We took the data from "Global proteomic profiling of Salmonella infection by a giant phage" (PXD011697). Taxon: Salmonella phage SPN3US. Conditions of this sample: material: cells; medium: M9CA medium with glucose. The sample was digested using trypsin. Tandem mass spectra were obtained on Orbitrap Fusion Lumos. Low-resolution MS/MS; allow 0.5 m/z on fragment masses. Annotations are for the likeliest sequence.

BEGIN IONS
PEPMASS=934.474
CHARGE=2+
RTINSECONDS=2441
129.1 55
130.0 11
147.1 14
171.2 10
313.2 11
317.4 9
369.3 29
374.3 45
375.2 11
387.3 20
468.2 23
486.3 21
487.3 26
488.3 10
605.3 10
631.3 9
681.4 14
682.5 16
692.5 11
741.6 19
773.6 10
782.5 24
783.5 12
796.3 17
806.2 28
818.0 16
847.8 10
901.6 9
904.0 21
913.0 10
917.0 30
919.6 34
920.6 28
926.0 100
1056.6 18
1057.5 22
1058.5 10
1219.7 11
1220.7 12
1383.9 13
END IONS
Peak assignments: 129.1: y1-H2O | 147.1: y1 | 317.4: y3 | 369.3: b3-H2O | 374.3: y4 | 375.2: y4 isotope | 387.3: b3 | 468.2: b4-H2O | 486.3: b4 | 487.3: y5 | 488.3: y5 isotope | 631.3: b5-H2O | 681.4: y7 | 741.6: y13^2 | 782.5: y8 | 783.5: y8 isotope | 901.6: y9-H2O | 919.6: y9 | 1056.6: y10 | 1219.7: y11
Best hit: (ac)-TDKVYYHHTGHIGGIK - 65% or TDK(ac)VYYHHTGHIGGIK - 10% or other - 25%
The peaks do not settle the modification site.